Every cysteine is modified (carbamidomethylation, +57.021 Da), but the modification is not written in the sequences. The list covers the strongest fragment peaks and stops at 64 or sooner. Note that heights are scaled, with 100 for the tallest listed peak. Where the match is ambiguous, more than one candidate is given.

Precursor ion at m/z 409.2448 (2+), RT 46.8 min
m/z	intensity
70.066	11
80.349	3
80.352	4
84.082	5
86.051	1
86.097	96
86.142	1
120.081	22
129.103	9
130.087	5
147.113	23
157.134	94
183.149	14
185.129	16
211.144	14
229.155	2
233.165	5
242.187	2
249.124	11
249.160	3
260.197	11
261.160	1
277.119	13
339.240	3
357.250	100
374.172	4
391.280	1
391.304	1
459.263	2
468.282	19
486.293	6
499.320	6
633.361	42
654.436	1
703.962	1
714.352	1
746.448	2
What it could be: {"ALFEPLK": "confident"}
PTMs: none; Theoretical neutral mass: 816.4745 Da; Mass error: +0.6 ppm; Intensity explained: 95%; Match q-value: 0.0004; Measured neutral mass: 816.475 Da
Fragment matches: {"Imm-P": 70.066, "Imm-K-NH3": 84.082, "Imm-L/I": 86.097, "Imm-F": 120.081, "y1-H2O": 129.103, "y1-NH3": 130.087, "y1": 147.113, "a2": 157.134, "internal PL-CO": 183.149, "b2": 185.129, "internal PL": 211.144, "internal LF-CO": 233.165, "y2-H2O": 242.187, "internal FE-CO": 249.124, "y2": 260.197, "internal LF": 261.160, "internal FE": 277.119, "y3-H2O": 339.240, "y3": 357.250, "internal FEP": 374.172, "y4-H2O": 468.282, "y4": 486.293, "y5": 633.361, "y6": 746.448}

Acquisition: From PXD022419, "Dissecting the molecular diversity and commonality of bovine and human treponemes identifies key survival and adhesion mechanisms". Sample conditions: organism: Treponema phagedenis; material: cell pellet. Digestion of the proteins employed trypsin. Recorded on Q Exactive.